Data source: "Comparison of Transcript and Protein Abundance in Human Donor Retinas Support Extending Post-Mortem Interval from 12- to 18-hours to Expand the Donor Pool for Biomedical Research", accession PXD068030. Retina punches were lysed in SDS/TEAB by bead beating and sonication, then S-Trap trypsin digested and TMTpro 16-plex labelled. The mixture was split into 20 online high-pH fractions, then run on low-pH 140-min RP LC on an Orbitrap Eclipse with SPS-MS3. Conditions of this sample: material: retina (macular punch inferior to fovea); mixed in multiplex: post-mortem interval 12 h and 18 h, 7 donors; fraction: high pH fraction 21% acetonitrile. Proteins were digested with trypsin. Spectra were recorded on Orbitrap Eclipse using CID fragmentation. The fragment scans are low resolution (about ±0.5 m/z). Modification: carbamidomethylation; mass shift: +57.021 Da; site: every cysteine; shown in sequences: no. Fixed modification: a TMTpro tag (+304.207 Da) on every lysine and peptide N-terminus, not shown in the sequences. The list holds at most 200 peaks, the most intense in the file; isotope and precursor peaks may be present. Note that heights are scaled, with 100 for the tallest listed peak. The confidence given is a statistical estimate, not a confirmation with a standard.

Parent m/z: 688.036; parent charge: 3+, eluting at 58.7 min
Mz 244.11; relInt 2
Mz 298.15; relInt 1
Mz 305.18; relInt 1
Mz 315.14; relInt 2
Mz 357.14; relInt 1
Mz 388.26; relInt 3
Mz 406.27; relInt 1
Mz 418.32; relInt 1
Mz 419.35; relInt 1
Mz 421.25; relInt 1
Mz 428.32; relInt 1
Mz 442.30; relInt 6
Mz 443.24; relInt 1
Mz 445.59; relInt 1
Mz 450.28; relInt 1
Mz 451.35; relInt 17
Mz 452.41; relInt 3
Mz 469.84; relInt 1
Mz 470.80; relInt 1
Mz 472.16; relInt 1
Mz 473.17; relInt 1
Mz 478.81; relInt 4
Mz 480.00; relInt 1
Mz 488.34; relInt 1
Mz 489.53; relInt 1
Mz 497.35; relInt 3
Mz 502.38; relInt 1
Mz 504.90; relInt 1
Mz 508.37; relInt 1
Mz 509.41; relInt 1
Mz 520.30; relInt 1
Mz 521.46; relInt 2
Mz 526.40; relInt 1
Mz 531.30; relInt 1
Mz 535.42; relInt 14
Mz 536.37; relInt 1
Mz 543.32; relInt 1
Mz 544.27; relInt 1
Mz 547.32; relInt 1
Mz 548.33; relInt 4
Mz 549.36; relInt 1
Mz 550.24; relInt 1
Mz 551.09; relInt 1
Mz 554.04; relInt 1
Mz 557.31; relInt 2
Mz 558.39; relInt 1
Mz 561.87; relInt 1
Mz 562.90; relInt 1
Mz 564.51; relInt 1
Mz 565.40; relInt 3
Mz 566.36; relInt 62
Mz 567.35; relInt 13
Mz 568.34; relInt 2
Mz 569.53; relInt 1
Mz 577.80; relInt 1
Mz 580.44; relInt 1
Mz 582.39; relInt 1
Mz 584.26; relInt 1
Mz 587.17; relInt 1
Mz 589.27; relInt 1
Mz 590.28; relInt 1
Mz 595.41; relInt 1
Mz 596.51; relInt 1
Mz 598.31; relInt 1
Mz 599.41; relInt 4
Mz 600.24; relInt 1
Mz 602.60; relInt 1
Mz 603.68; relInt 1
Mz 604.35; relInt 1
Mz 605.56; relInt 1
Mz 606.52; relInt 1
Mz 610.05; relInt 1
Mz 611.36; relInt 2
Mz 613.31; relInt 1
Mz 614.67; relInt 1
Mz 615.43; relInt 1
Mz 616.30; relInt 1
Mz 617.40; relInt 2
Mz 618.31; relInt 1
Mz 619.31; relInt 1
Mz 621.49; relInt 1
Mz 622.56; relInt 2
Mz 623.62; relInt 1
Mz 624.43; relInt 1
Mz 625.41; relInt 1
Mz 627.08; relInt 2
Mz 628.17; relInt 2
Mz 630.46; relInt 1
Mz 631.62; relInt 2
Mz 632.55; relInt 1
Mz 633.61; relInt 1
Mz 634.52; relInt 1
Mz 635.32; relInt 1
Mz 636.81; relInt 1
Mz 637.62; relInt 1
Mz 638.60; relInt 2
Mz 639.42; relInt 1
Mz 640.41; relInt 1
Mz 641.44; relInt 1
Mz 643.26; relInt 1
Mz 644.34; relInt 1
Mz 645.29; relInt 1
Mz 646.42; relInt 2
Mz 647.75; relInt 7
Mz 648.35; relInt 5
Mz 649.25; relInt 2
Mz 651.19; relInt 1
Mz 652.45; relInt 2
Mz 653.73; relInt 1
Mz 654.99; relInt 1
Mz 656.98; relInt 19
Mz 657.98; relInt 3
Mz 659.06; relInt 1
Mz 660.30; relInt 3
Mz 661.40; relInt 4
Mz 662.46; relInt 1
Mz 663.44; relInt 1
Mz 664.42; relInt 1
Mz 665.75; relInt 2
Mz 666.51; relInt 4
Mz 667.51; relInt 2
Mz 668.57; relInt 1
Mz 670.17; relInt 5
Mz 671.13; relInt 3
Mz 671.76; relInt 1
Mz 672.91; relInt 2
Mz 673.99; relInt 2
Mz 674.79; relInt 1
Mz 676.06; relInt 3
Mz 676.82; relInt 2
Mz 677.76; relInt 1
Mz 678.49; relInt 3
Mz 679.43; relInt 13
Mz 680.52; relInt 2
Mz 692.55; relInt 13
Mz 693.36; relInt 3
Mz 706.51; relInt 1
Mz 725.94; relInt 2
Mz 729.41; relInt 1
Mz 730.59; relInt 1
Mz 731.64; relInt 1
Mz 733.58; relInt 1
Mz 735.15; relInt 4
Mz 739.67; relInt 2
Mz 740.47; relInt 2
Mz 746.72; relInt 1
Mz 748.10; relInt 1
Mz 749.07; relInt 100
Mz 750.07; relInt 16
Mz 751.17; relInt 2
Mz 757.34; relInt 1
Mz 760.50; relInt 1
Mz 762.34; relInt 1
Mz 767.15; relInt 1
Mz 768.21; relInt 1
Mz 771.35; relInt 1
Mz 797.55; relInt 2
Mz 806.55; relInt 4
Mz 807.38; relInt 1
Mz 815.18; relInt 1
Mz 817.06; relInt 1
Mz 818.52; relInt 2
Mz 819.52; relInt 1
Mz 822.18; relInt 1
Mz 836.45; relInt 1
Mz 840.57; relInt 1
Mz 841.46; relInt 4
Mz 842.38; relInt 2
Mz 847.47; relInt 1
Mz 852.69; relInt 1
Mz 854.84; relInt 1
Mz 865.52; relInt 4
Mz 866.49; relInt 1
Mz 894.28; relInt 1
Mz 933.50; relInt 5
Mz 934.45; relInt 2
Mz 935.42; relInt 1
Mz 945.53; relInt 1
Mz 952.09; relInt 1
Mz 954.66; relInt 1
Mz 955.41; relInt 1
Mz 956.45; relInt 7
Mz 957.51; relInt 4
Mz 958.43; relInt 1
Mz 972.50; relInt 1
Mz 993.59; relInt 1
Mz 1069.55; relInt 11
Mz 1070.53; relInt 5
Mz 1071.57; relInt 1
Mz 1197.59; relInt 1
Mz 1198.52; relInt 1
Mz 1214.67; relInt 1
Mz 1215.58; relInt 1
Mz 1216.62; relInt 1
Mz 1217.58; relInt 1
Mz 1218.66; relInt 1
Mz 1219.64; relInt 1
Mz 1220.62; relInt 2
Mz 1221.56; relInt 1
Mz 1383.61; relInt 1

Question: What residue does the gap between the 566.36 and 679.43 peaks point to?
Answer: Spacing 113.07 -> leucine or isoleucine (L/I), residue mass 113.08.

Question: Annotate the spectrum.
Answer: y1 +K = 451.35; y2 +D = 566.36; y3 +I = 679.43; y5 +DA = 865.52; y6^2+ +Q = 497.35; b4 = 678.49; b5 +Y = 841.46; b6 +D = 956.45; b6^2+ = 478.81; b7 +I = 1069.55; b7^2+ = 535.42; b8^2+ +Q = 599.41; b9^2+ +D = 656.98; b10^2+ +A = 692.55; b11^2+ +I = 749.07; b12^2+ +D = 806.55; y2-18 = 548.33; b4-18 = 660.30; y1 13C = 452.41; y2-18 13C = 549.36; y2 13C = 567.35; y3 13C = 680.52; b5 13C = 842.38; y5 13C = 866.49; b6 13C = 957.51; b7 13C = 1070.53

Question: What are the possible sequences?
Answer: TGSQYDIQDAIDK, probability 99%

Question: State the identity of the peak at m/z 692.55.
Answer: Peak m/z 692.55 -> b10^2+: the first 10 residues (TGSQYDIQDA), charge 2+.